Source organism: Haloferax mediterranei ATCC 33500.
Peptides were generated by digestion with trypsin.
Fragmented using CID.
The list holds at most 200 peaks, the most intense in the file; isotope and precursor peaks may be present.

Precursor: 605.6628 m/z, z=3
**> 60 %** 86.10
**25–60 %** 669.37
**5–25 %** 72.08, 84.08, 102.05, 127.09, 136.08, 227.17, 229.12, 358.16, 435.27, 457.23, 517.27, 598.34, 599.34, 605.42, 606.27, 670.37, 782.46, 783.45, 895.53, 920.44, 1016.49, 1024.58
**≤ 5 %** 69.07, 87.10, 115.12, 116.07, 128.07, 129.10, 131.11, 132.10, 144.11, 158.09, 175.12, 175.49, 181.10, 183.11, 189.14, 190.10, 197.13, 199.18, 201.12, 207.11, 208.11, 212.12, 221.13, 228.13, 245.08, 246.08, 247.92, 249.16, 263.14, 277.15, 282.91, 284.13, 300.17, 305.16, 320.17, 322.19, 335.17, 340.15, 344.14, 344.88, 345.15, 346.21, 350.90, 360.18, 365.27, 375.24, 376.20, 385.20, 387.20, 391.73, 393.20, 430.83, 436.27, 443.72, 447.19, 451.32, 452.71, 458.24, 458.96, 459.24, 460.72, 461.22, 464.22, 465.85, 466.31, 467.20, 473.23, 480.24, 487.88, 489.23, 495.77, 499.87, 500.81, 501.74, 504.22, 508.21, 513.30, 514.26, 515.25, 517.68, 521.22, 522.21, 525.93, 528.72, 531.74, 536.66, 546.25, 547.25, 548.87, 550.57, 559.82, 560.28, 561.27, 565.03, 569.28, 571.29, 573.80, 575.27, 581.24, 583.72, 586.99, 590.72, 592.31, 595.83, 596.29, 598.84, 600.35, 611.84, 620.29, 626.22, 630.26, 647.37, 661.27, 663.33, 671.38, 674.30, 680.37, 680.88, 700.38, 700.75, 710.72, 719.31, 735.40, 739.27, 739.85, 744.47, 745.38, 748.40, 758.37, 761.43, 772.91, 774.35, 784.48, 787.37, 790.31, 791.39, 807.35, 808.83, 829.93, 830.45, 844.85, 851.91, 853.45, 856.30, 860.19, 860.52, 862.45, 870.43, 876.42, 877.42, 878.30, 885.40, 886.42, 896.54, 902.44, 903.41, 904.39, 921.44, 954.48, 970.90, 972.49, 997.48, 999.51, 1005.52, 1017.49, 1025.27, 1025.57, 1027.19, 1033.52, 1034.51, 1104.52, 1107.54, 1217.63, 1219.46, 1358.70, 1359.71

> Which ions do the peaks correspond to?
m/z 86.10: immonium L/I
m/z 669.37: y5
m/z 598.34: y4
m/z 782.46: y6
m/z 435.27: y3
m/z 136.08: immonium Y
m/z 358.16: b3
m/z 72.08: immonium V
m/z 920.44: b7
m/z 229.12: b2
m/z 457.23: b4
m/z 670.37: y5 iso1
m/z 227.17: internal-LL
m/z 102.05: immonium E
m/z 517.27: b8++
m/z 895.53: y7
m/z 599.34: y4 iso1
m/z 1016.49: b8-NH3
m/z 1024.58: y8
m/z 87.10: immonium L/I iso1
m/z 903.41: b7-NH3
m/z 201.12: a2
m/z 245.08: internal-DE
m/z 1033.52: b8
m/z 1017.49: b8-NH3 iso1
m/z 460.72: b7++
m/z 791.39: b6
m/z 175.12: y1
m/z 921.44: b7 iso1
m/z 620.29: b5
m/z 436.27: y3 iso1
m/z 896.54: y7 iso1
m/z 335.17: internal-YK[Carbamyl]
m/z 902.44: b7-H2O
m/z 1005.52: a8
m/z 573.80: b9++
m/z 158.09: y1-NH3
m/z 340.15: b3-H2O
m/z 305.16: y2-NH3
m/z 322.19: y2
m/z 387.20: b6-H2O++
m/z 263.14: internal-VY
m/z 1217.63: b10
m/z 1034.51: b8 iso1
m/z 391.73: y6++

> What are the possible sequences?
IDEVYK[Carbamyl]ELLAYLFR [0.90]

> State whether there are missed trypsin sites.
It has none.

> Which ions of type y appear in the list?
y1, y2, y3, y4, y5, y6, y7 and y8.

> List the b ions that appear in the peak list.
b2, b3, b4, b5, b6, b7, b8, b9 and b10.